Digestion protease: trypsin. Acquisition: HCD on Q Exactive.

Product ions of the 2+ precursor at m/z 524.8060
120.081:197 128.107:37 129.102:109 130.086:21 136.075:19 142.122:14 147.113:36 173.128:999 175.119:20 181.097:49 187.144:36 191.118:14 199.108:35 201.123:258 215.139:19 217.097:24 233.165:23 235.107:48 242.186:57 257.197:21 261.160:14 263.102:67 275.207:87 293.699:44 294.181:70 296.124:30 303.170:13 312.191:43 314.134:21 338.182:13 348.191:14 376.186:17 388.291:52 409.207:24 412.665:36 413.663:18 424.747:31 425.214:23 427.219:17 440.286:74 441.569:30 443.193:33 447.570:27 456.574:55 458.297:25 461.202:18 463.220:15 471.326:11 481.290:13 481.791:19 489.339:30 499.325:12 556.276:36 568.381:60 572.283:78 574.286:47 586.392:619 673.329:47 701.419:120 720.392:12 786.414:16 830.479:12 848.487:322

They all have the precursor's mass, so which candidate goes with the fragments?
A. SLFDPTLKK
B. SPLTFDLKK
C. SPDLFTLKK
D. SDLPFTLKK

A; SLFDPTLKK. The b and y ion matches total 13 for A, 4 for B, 5 for C and 5 for D.

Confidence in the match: confident
Peaks accounted for:
imm(F): 120.081
y1-H2O: 129.102
y1-NH3: 130.086
y1: 147.113
a2: 173.128
int. PT-H2O: 181.097
int. TL-CO: 187.144
int. PT: 199.108
b2: 201.123
int. TL: 215.139
int. LF-CO: 233.165
int. FD-CO: 235.107
int. LK: 242.186
y2-H2O: 257.197
int. LF: 261.160
int. FD: 263.102
y2: 275.207
y5 2+: 293.699
int. PTL-H2O: 294.181
int. DPT-H2O: 296.124
int. PTL: 312.191
int. DPT: 314.134
b3: 348.191
int. LFD: 376.186
y3: 388.291
y7 2+: 424.747
int. DPTL: 427.219
int. PTLK: 440.286
int. FDPT: 461.202
b4: 463.220
y4-H2O: 471.326
y8 2+: 481.290
y4: 489.339
y5-H2O: 568.381
y5: 586.392
y6: 701.419
y7-H2O: 830.479
y7: 848.487